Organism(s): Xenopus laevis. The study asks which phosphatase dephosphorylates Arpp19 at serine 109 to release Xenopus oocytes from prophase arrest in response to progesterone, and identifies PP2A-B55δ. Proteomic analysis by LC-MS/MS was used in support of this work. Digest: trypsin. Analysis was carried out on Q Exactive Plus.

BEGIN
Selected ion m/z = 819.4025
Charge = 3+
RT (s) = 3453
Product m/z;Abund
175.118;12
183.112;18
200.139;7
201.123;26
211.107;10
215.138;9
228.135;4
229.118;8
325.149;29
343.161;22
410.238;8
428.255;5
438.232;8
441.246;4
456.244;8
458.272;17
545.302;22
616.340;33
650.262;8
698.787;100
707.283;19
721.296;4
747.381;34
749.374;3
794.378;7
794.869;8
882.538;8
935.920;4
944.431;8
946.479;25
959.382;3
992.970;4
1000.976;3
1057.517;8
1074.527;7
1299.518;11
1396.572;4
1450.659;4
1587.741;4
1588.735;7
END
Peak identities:
  175.12 y_1
  458.27 y_4
  545.30 y_5
  616.34 y_6
  747.38 y_7
  946.48 y_9
  1074.53 y_10
  1450.66 y_13
  1587.74 y_14
  794.38 y_14(2+)
  944.43 y_17(2+)
  1000.98 y_18(2+)
  1057.52 y_19(2+)
  229.12 b_2
  343.16 b_3
  456.24 b_4
  441.25 y_4-NH3
  935.92 y_17-NH3(2+)
  211.11 b_2-H2O
  325.15 b_3-H2O
  438.23 b_4-H2O
  201.12 a_2
  200.14 internal-NL-CO
  228.14 internal-NL
  1588.74 y_14 isotope
Peptide matches:
1) EVNLLNSVHDNFQQAMASPSVR (confidence 99%)
Monoisotopic mass: 2455.1914 Da
Mass error: -2.3 ppm
Bonds covered: 13 of 21
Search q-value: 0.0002
Neutral mass: 2455.186 Da
Residues the ladder does not order: E1-V2, N6-V8, D10-F12, Q14-A15, P19-V21